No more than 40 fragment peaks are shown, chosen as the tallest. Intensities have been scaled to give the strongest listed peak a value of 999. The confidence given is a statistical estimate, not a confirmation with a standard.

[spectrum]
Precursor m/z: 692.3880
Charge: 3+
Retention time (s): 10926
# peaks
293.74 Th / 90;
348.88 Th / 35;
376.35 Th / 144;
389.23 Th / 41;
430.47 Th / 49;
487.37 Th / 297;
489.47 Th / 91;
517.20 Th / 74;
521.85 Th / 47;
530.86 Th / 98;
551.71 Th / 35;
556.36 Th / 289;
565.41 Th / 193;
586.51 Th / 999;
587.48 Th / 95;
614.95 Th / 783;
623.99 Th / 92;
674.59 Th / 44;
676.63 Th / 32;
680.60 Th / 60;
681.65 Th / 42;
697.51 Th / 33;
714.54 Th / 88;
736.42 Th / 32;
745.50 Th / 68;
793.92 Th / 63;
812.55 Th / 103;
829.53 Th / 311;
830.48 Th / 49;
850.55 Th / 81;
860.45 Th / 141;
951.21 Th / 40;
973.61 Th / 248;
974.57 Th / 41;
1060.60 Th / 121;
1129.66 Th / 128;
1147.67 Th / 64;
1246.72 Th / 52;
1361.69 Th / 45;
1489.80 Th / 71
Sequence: [TMT6plex]-LC[Carbamidomethyl]EDLLSSVDQPLK[TMT6plex] (confidence 99%)
Modified residues: a TMT 6/10/11-plex tag on the N-terminus, carbamidomethylation on C2 and a TMT 6/10/11-plex tag on K14 | Molecular formula: C85[13C]8H157N19[15N]2O29S | Monoisotopic mass: 2074.1386 Da | Precursor error: +1.7 ppm | Intensity explained: 86% | Taxon: Homo sapiens | Cleavage: one end was not made by the enzyme
Ions assigned:
293.74	y_3++
376.35	y_1
487.37	b_6++
489.47	y_2
521.85	b_7-H2O++
530.86	b_7++
565.41	b_8-H2O++
586.51	y_3
587.48	y_3 iso1
614.95	b_9-H2O++
623.99	b_9++
697.51	y_4-NH3
714.54	y_4
736.42	b_11-H2O++
745.50	b_11++
793.92	b_12++
812.55	y_5-NH3
829.53	y_5
830.48	y_5 iso1
850.55	b_13++
860.45	b_5
973.61	b_6
974.57	b_6 iso1
1060.60	b_7
1129.66	b_8-H2O
1147.67	b_8
1246.72	b_9
1361.69	b_10
1489.80	b_11

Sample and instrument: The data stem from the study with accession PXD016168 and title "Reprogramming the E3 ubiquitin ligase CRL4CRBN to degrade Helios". The sample comes from Homo sapiens. Recorded for this sample: run type: fraction series; strain: Jurkat; material: cells; health: T-cell acute lymphoblastic leukemia cell line; time: 4 hours; tmt channels: vehicle (DMSO) x3, ALV1 1 µM, ALV2 1 µM; fraction: 22. Proteins were proteolysed with trypsin. Spectra were recorded on Orbitrap Fusion Lumos using CID fragmentation. Fragment masses are of low resolution, good to about 0.5 m/z.